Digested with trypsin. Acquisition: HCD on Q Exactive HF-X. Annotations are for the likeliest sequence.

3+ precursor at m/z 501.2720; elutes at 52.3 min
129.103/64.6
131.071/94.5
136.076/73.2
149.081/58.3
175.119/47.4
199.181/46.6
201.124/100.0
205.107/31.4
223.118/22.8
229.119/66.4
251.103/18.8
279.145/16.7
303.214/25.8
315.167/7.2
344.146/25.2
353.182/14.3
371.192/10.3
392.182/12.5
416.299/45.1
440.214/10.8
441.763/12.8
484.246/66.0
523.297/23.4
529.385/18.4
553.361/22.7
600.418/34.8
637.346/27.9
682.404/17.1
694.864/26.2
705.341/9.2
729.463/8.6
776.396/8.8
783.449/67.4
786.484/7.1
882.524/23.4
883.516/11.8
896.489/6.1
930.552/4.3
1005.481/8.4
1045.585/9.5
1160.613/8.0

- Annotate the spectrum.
  303.214: y(2) +RK
416.299: y(3) +I
553.361: y(4) +H
682.404: y(5) +E
783.449: y(6) +T
882.524: y(7) +V
441.763: y(7)++
1045.585: y(8) +Y
523.297: y(8)++
1160.613: y(9) +D
637.346: y(10)++ +L
694.864: y(11)++ +D
229.119: b(2) +LD
129.103: y(1)-H2O
201.124: a(2)
344.146: DLD internal
392.182: LDY internal
136.076: immonium Y

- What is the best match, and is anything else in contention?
  LDLDYVTEHIRK, 0.99

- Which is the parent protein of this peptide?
  Plasmodium RESA N-terminal domain-containing protein (PF3D7_1401600, Q8IM73), residues 317 to 328.

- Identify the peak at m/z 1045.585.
  Assignment for m/z 1045.585: y(8), i.e. the last 8 residues (YVTEHIRK), charge 1+.